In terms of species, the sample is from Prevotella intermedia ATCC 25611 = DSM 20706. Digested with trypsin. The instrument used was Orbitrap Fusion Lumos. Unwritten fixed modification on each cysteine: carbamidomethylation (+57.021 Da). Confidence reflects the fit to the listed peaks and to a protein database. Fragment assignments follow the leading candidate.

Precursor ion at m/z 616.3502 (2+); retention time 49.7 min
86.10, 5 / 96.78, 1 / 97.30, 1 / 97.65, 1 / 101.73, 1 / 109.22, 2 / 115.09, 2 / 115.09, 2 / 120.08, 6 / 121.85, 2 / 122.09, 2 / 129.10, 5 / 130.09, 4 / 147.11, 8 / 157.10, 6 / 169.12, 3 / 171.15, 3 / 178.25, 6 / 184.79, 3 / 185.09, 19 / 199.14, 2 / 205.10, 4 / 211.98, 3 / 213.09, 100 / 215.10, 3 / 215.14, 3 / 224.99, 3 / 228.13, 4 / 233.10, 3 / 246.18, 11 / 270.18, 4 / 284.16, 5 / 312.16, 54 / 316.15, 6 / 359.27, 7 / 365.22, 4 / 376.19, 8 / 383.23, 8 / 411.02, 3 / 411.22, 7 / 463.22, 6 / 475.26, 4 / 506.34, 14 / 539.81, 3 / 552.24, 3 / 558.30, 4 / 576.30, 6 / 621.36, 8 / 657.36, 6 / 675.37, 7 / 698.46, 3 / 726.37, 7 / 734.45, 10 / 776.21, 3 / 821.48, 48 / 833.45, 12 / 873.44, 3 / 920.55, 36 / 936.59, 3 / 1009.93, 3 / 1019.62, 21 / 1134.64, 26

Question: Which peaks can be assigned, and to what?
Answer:
m/z 86.10: imm L/I
m/z 120.08: imm F
m/z 129.10: y1-H2O
m/z 130.09: y1-NH3
m/z 147.11: y1
m/z 171.15: int VV-CO
m/z 185.09: a2
m/z 199.14: int VV
m/z 213.09: b2
m/z 215.10: int DV
m/z 246.18: y2
m/z 284.16: a3
m/z 312.16: b3
m/z 316.15: int SLD
m/z 359.27: y3
m/z 376.19: int LDF
m/z 383.23: a4
m/z 411.22: b4
m/z 463.22: int SLDF
m/z 475.26: int DFLV
m/z 506.34: y4
m/z 621.36: y5
m/z 726.37: b7
m/z 734.45: y6
m/z 821.48: y7
m/z 873.44: b8
m/z 920.55: y8
m/z 1019.62: y9
m/z 1134.64: y10

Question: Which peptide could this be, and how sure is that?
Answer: PDVVSLDFLVK
Estimated probability: 0.99

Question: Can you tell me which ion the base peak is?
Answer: m/z 213.09 corresponds to b2, i.e. the first 2 residues (PD), charge 1+.